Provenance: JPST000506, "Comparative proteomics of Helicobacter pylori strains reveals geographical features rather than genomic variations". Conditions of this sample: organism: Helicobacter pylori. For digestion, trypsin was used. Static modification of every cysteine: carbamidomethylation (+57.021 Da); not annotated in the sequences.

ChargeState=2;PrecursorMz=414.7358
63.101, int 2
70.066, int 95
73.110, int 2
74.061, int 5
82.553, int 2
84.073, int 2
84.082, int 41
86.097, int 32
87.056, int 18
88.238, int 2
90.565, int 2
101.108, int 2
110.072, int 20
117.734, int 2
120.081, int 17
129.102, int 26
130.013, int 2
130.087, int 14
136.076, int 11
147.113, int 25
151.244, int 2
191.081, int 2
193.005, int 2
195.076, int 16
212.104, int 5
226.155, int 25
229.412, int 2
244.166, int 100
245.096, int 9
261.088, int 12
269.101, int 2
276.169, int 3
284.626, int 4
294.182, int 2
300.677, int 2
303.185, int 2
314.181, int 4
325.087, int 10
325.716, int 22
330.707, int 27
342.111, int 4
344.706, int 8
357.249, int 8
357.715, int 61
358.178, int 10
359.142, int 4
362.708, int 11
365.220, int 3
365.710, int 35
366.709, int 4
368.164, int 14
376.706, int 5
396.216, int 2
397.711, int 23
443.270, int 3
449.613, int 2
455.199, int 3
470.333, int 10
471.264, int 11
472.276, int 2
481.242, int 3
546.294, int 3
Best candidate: NPM[Oxidation]LLPK 99%
Formula: C37H65N9O10S
Calculated mass: 827.4575 Da
Precursor mass error: -0.6 ppm
Explained intensity: 67%
Cleavages seen: 6 of 6
Protein: Large ribosomal subunit protein uL5 (rplE, P56033)
Location: 24-30
Observed mass: 827.457 Da
Order taken from the database: none
Assigned peaks:
- 70.066: imm(P)
- 84.082: imm(K-NH3)
- 86.097: imm(L/I)
- 87.056: a(1)
- 101.108: imm(K)
- 129.102: y(1)-H2O
- 130.087: y(1)-NH3
- 147.113: y(1)
- 195.076: b(2)-NH3
- 212.104: b(2)
- 226.155: y(2)-H2O
- 244.166: y(2)
- 245.096: internal-PM[Oxidation]
- 300.677: y(5)-NH3^2
- 325.716: y(6)-CH4SO^2
- 342.111: b(3)-NH3
- 357.249: y(3)
- 357.715: y(6)^2
- 358.178: internal-PM[Oxidation]L
- 359.142: b(3)
- 455.199: b(4)-NH3
- 470.333: y(4)
- 471.264: internal-PM[Oxidation]LL